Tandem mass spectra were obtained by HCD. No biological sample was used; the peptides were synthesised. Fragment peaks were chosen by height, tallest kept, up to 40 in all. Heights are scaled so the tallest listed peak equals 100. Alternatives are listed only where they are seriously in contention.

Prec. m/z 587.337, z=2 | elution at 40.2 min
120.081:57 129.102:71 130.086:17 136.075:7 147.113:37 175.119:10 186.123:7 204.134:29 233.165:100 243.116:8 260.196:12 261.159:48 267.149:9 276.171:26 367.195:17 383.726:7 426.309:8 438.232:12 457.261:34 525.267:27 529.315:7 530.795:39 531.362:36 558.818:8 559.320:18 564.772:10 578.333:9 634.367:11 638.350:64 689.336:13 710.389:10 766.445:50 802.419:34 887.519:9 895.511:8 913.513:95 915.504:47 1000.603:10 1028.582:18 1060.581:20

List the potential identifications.
LFFKLSAYGK
Reliability: 99%

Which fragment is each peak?
mz,ion
120.081,Imm-F
129.102,y1-H2O
130.086,y1-NH3
136.075,Imm-Y
147.113,y1
186.123,y2-H2O
204.134,y2
233.165,a2
261.159,b2
276.171,internal FK
367.195,y3
383.726,y7++
438.232,y4
457.261,y8++
525.267,y5
530.795,y9++
578.333,precursor-H2O++
638.350,y6
766.445,y7
895.511,y8-H2O
913.513,y8
1060.581,y9

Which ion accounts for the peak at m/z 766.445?
Ion: y7. m/z: 766.445. Corresponds to the last 7 residues (KLSAYGK), charge 1+.

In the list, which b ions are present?
b2.